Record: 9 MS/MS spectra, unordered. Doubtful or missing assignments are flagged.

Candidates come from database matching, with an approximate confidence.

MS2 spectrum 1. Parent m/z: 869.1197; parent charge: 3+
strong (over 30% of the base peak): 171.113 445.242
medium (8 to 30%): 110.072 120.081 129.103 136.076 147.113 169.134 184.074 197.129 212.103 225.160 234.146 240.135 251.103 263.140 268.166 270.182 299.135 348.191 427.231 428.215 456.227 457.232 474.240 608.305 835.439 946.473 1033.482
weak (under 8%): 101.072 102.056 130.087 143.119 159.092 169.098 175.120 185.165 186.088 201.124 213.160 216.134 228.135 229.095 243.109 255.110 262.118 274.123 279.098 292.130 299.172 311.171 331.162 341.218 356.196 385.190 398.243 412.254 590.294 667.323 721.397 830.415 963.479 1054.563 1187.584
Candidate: VAVLGAGQSAAEIFNNVQNLYPNSK as its M+1 isotope (confidence 80%) or VAVLGAGQSAAEIFN[Deamidated]NVQNLYPNSK (confidence 5%) or anything else (confidence 15%)
Source protein: L-ornithine N(5)-monooxygenase (NCU07117, V5IKK3)
Position in protein: 259-283
What each peak is (best match): 101.07 = Q immonium, 102.06 = E immonium, 120.08 = F immonium, 129.10 = y1-H2O, 130.09 = y1-NH3, 136.08 = Y immonium, 143.12 = a2, 147.11 = y1, 171.11 = b2, 185.17 = internal VL-CO, 186.09 = internal GQ, 212.10 = internal PN, 213.16 = internal VL, 216.13 = y2-H2O, 228.14 = internal VQ, 229.10 = internal NN, 234.15 = y2, 243.11 = internal QN, 262.12 = internal FN, 270.18 = b3, 299.14 = internal PNS, 299.17 = internal LGAG, 331.16 = y3-NH3, 341.22 = internal AVLG, 348.19 = y3, 356.20 = internal QNL, 427.23 = y4-H2O, 428.22 = y4-NH3, 445.24 = y4, 590.29 = y5-H2O, 608.31 = y5, 721.40 = y6, 835.44 = y7, 946.47 = y8-NH3, 963.48 = y8, 1054.56 = b12

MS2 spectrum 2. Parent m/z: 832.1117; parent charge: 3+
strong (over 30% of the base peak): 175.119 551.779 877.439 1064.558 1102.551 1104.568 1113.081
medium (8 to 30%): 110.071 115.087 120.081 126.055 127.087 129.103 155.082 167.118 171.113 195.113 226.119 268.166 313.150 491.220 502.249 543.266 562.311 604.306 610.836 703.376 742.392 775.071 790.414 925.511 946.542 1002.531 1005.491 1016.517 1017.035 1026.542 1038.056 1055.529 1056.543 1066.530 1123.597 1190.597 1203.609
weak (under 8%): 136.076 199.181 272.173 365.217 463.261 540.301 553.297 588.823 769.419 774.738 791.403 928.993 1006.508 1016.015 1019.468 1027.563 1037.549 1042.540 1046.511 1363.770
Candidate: LGPPPSSSRPSLLTPQSSVISNDR as its M+2 isotope (confidence 99%)
Chemical formula: C106H178N32O37
Source protein: E3 ubiquitin-protein ligase (NCU03947, Q7RV01)
Position in protein: 147-170
What each peak is: 127.09 = internal GP-CO, 155.08 = internal GP, 167.12 = internal PP-CO, 171.11 = b2, 175.12 = y1, 195.11 = internal PP, 226.12 = internal PQ, 268.17 = b3, 313.15 = internal PQS, 365.22 = b4, 491.22 = y4, 543.27 = y10-NH3 2+, 551.78 = y10 2+, 588.82 = b12 2+, 604.31 = y5, 703.38 = y6, 742.39 = y21 3+, 774.74 = y22 3+, 775.07 = y22 3+ 13C, 790.41 = y7, 877.44 = y8, 928.99 = y17 2+, 1005.49 = y9, 1064.56 = y20 2+, 1102.55 = y10, 1104.57 = y21-NH3 2+, 1113.08 = y21 2+, 1203.61 = y11

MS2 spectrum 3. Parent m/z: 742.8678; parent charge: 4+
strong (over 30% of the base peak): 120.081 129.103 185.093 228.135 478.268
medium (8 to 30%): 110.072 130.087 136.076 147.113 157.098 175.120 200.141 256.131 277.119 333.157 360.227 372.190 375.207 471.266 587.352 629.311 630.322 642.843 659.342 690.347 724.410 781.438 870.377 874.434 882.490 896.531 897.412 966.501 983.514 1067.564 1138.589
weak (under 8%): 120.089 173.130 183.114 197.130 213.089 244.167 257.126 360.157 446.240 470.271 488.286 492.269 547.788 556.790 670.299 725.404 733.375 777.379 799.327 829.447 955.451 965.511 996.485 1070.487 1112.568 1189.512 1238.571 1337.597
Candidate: INFAKPPSASNTPGHDGAFPSPSPDPYAK as its M+1 isotope (confidence 85%) or anything else (confidence 15%)
Chemical formula: C134H195N35O42
Source protein: RNA binding protein Jsn1 (NCU06199, Q7SBC4)
Position in protein: 512-540
What each peak is: 110.07 = H immonium, 120.08 = F immonium, 129.10 = y1-H2O, 130.09 = y1-NH3, 136.08 = Y immonium, 147.11 = y1, 200.14 = a2, 228.14 = b2, 256.13 = internal PSA, 333.16 = internal NFA, 375.21 = b3, 446.24 = b4, 478.27 = y4, 690.35 = y6, 777.38 = y7, 874.43 = y8

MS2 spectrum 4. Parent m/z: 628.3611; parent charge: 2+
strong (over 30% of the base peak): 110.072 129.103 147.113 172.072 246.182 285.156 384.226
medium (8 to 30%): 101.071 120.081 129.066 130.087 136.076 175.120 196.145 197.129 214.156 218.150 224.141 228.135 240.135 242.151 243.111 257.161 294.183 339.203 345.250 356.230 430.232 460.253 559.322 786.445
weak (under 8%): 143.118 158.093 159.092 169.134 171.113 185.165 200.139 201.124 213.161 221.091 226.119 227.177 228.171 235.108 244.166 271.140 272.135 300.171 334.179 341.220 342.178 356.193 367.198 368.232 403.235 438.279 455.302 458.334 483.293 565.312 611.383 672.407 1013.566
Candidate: QIVQNIVGNAAK as its M+1 isotope (confidence 99%)
Chemical formula: C54H95N17O17
Source protein: Two-component system protein A (hcp-1, Q7RZ05)
Position in protein: 497-508
What each peak is: 101.07 = a1, 129.10 = y1-H2O, 130.09 = y1-NH3, 147.11 = y1, 200.14 = y2-H2O, 201.12 = y2-NH3, 214.16 = a2, 218.15 = y2, 224.14 = b2-H2O, 242.15 = b2, 243.11 = internal GNA, 271.14 = internal VGN, 341.22 = b3, 342.18 = internal VQN, 356.19 = internal QNI, 384.23 = internal NIVG, 403.24 = y4, 460.25 = y5, 559.32 = y6, 565.31 = b5-H2O, 672.41 = y7, 786.45 = y8, 1013.57 = y10

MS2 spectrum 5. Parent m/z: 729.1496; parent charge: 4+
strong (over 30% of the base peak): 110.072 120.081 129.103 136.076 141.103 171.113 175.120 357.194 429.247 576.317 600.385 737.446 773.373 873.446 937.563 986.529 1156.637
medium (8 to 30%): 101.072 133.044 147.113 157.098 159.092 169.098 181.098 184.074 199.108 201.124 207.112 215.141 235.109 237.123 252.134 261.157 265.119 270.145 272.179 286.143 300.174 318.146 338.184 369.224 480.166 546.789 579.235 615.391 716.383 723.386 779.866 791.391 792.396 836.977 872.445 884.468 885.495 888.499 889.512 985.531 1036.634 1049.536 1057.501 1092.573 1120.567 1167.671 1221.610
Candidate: GVPTAMTISHFPHGPTLMVSLHNVVLR as its M+2 isotope (confidence 90%)
Chemical formula: C131H211N37O34S2
Source protein: U3 small nucleolar ribonucleoprotein protein IMP4 (NCU04243, Q1K7J4)
Position in protein: 145-171
What each peak is: 110.07 = H immonium, 120.08 = F immonium, 129.10 = a2, 157.10 = b2, 175.12 = y1, 252.13 = internal PTA-H2O, 270.15 = internal PTA, 338.18 = internal ISH, 369.22 = y6 2+, 600.39 = y5, 737.45 = y6, 836.98 = y15 2+, 885.50 = y16 2+, 937.56 = y8, 1036.63 = y9, 1167.67 = y10, 1221.61 = b12-H2O

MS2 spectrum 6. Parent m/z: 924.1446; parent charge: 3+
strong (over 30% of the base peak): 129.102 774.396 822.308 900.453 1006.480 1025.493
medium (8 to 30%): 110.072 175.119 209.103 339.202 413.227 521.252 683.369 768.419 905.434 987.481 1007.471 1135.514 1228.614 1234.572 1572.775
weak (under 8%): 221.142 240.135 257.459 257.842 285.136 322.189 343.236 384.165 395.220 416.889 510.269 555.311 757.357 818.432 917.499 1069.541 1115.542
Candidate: KFHAAQKEEKPLQVETMPGVVC[Carbamidomethyl]SR as its M+1 isotope (confidence 99%)
Chemical formula: C120H197N35O36S2
Source protein: Histidine biosynthesis trifunctional protein (his-3, P07685)
Position in protein: 525-548
What each peak is: 110.07 = H immonium, 175.12 = y1, 209.10 = internal HA, 285.14 = internal FH, 339.20 = internal PLQ, 395.22 = b3-H2O, 413.23 = b3, 521.25 = y4, 555.31 = b5, 683.37 = b6, 757.36 = y7-NH3, 768.42 = b13 2+, 774.40 = y7, 905.43 = y8, 1006.48 = y9, 1069.54 = b9, 1135.51 = y10, 1234.57 = y11, 1572.78 = y14

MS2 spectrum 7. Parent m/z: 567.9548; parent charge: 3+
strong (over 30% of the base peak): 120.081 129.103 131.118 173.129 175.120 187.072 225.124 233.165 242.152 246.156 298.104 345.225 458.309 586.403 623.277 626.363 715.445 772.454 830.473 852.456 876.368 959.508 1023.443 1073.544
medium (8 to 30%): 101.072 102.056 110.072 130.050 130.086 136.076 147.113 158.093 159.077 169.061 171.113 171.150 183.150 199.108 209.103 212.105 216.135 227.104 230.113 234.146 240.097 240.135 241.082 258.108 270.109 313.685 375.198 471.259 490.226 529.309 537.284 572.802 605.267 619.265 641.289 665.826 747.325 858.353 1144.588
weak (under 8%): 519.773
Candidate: IQEGEANEDEKIVAR as its M+1 isotope (confidence 99%)
Chemical formula: C70H117N21O28
Source protein: T-complex protein 1 subunit alpha (NCU04448, Q7RWB8)
Position in protein: 485-499
What each peak is: 101.07 = Q immonium, 102.06 = E immonium, 158.09 = y1-NH3, 175.12 = y1, 225.12 = b2-NH3, 240.10 = internal GEA-H2O, 242.15 = b2, 246.16 = y2, 258.11 = internal GEA, 345.23 = y3, 458.31 = y4, 471.26 = y8-H2O 2+, 537.28 = y9 2+, 572.80 = y10 2+, 586.40 = y5, 665.83 = y12 2+, 715.45 = y6, 830.47 = y7, 959.51 = y8, 1144.59 = y10

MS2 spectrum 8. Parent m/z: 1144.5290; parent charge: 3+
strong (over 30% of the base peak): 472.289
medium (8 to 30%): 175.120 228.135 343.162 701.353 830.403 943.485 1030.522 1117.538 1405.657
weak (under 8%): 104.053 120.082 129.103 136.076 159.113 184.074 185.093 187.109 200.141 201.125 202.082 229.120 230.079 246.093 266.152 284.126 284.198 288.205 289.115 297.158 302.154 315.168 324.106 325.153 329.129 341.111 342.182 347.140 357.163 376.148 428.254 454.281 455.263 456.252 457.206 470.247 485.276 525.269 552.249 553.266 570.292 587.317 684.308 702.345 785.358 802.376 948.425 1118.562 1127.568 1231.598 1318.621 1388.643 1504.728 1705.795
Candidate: LDNLNMTYC[Carbamidomethyl]SVMGLINSVSSNSSLENDPSIR as its M+1 isotope (confidence 70%) or LDNLNMTYC[Carbamidomethyl]SVMGLIN[Deamidated]SVSSNSSLENDPSIR (confidence 20%) or LDNLN[Deamidated]MTYC[Carbamidomethyl]SVMGLINSVSSNSSLENDPSIR (confidence 5%)
Source protein: aspartyl aminopeptidase (NCU00122, Q7RYK7)
Position in protein: 314-344
What each peak is (best match): 104.05 = M immonium, 136.08 = Y immonium, 159.11 = internal SV-CO, 175.12 = y1, 184.07 = internal NS-H2O, 185.09 = internal PS, 187.11 = internal SV, 201.13 = a2, 202.08 = internal NS, 228.14 = y4-NH3 2+, 229.12 = b2, 230.08 = internal DN, 246.09 = internal NM, 284.20 = internal GLI, 288.21 = y2, 289.12 = internal SSN, 302.15 = internal MGL, 315.17 = a3, 325.15 = b3-H2O, 329.13 = internal NMT-H2O, 342.18 = y6-H2O 2+, 343.16 = b3, 347.14 = internal NMT, 376.15 = internal SSNS, 428.25 = a4, 454.28 = y4-H2O, 455.26 = y4-NH3, 456.25 = b4, 457.21 = internal DNLN, 472.29 = y4, 553.27 = b5-NH3, 570.29 = b5, 587.32 = y5, 684.31 = b6-NH3, 701.35 = y6, 785.36 = b7-NH3, 802.38 = b7, 830.40 = y7, 943.49 = y8, 948.43 = b8-NH3, 1030.52 = y9, 1117.54 = y10, 1231.60 = y11, 1318.62 = y12, 1388.64 = y13-NH3, 1405.66 = y13, 1504.73 = y14, 1705.80 = y16

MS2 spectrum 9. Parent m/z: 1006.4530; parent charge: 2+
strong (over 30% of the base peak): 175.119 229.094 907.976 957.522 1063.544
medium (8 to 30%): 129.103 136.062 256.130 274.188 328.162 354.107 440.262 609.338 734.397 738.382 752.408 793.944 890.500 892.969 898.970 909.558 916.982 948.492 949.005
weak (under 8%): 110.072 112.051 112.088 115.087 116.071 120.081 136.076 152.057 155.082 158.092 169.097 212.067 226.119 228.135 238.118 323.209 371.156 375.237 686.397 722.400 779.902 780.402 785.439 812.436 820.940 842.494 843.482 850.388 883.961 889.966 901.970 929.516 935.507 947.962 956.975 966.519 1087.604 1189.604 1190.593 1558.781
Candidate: S[Phospho]SSIIRGS[Phospho]PVEEAYTVR as its M+1 isotope (confidence 50%) or SS[Phospho]SIIRGS[Phospho]PVEEAYTVR as its M+1 isotope (confidence 20%) or SSS[Phospho]IIRGS[Phospho]PVEEAYTVR as its M+1 isotope (confidence 15%) or anything else (confidence 15%)
Source protein: VOC domain-containing protein (NCU02429, Q7S3Y0)
Position in protein: 440-456
What each peak is (best match): 112.09 = R-NH3 immonium, 136.08 = Y immonium, 158.09 = y1-NH3, 175.12 = y1, 274.19 = y2, 375.24 = y3, 609.34 = y5, 738.38 = y6, 850.39 = b8-H3PO4, 948.49 = y8-H2O, 956.98 = precursor-H3PO4 2+, 1063.54 = y9

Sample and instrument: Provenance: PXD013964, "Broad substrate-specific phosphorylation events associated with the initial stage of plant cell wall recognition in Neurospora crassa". The biological source of the sample is Neurospora crassa. The proteins had been digested by trypsin. The instrument used was Q Exactive.